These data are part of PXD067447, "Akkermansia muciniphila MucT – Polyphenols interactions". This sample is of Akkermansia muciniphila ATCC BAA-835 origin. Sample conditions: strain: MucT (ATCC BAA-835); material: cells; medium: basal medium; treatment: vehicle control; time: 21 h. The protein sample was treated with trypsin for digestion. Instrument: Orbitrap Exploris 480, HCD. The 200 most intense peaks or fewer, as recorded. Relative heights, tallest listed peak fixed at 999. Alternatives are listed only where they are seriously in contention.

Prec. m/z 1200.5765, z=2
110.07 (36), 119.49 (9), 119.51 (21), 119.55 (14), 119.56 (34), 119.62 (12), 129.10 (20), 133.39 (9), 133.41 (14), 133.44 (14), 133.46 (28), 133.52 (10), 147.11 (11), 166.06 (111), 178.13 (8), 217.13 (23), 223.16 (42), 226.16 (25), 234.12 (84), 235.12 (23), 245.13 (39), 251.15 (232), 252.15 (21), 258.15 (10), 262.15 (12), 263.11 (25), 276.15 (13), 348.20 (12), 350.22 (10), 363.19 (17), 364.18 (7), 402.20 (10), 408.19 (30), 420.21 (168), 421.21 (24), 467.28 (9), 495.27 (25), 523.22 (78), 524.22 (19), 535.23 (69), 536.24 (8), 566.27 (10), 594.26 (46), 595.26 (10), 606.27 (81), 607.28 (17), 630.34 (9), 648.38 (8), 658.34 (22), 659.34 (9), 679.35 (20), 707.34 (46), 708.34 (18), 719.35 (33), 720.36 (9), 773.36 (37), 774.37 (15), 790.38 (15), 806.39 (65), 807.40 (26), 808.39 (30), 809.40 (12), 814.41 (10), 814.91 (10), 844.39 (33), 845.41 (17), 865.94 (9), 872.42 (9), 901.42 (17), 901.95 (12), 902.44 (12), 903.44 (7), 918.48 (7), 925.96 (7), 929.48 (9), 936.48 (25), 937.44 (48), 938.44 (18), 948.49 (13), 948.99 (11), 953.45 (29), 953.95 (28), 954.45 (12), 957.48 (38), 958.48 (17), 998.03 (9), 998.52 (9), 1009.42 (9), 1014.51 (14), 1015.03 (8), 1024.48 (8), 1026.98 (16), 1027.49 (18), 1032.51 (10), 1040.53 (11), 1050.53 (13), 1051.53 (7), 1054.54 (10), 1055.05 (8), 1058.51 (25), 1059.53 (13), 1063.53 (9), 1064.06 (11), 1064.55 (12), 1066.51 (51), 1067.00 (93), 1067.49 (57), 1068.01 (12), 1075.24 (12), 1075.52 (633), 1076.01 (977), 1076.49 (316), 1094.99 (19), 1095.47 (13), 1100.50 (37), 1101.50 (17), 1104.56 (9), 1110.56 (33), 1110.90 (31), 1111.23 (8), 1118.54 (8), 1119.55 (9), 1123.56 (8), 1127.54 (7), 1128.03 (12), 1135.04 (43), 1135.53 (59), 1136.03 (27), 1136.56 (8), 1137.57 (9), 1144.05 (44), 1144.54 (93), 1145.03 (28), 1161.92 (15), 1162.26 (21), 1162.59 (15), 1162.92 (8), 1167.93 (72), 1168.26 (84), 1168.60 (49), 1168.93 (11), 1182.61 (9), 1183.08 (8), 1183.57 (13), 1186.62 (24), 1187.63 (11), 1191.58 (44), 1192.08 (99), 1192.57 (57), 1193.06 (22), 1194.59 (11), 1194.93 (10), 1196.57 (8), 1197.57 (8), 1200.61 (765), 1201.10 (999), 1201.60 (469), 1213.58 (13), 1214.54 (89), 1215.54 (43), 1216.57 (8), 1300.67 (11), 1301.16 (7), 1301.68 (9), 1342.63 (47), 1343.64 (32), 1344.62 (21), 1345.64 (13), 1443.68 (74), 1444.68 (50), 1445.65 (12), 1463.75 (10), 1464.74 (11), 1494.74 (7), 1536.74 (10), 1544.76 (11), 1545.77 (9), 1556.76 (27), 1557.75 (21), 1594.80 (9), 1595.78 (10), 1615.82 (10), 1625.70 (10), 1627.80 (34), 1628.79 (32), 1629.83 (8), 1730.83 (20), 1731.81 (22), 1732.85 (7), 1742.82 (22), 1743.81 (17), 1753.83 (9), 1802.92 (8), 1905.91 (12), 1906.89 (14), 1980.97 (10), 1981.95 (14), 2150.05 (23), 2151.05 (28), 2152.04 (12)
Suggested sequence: IHPFYDALTKNYMSLADGSEK
Match confidence: near certain, 99%
Mods: none
Matched intensity: 38%
Backbone bonds with an ion: 20 of 20
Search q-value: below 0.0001
Protein match: Uncharacterized protein (Amuc_2112, B2UPP3)
Position in protein: 914-934
Protein's organism: Akkermansia muciniphila
Measured neutral mass: 2399.138 Da
Order not shown by the fragments: none
Labelled peaks: 1075.52 = y19++; 251.15 = b2; 420.21 = y4; 1192.08 = p-NH3++; 1067.00 = y19-NH3++; 1214.54 = y11; 606.27 = y6; 523.22 = internal PFYD; 1443.68 = y13; 535.23 = y5; 806.39 = y8; 1192.57 = p-NH3++ isotope; 1066.51 = y19-H2O++; 1444.68 = y13 isotope; 1168.60 = b10-H2O; 937.44 = y9; 1342.63 = y12; 594.26 = internal PFYDA; 707.34 = internal PFYDAL; 1144.05 = y20++; 1191.58 = p-H2O++; 1135.04 = y20-H2O++; 1215.54 = y11 isotope; 223.16 = a2; 245.13 = internal PF; 957.48 = b8; 773.36 = b6; 1100.50 = y10; 110.07 = imm H; 1627.80 = y15; 719.35 = y7; 844.39 = b7; 1343.64 = y12 isotope; 408.19 = internal PFY; 953.45 = y17++; 953.95 = y17++ isotope; 1556.76 = y14; 807.40 = y8 isotope; 495.27 = b4; 1058.51 = b9; 1186.62 = b10; 421.21 = y4 isotope; 217.13 = internal PF-CO; 235.12 = internal HP; 1742.82 = y16; 658.34 = b5; 252.15 = b2 isotope; 129.10 = y1-H2O; 524.22 = internal PFYD isotope; 1027.49 = y18++ isotope; 938.44 = y9 isotope; 708.34 = internal PFYDAL isotope; 1743.81 = y16 isotope; 607.28 = y6 isotope; 958.48 = b8 isotope; 363.19 = y3; 1101.50 = y10 isotope; 1026.98 = y18++; 774.37 = b6 isotope; 276.15 = y2; 1905.91 = y17; 954.45 = y17++ 2nd isotope; 348.20 = b3; 1040.53 = b9-H2O; 147.11 = y1; 1187.63 = b10 isotope; 1300.67 = b11; 1464.74 = b12 isotope; 402.20 = y4-H2O; 814.41 = y15++; 1463.75 = b12; 595.26 = internal PFYDA isotope; 814.91 = y15++ isotope; 258.15 = y2-H2O; 1980.97 = b17; 929.48 = a8; 1301.68 = b11 isotope; 467.28 = a4; 659.34 = b5 isotope; 630.34 = a5; 1127.54 = b20++
Further peaks fit a co-eluting peptide: LVHNALQSMEGIVTESEEGDSR, charge 2, m/z 1201.07; its peaks: 262.15 = y2; 350.22 = b3; 648.38 = b6; 1123.56 = b10; 1625.70 = y15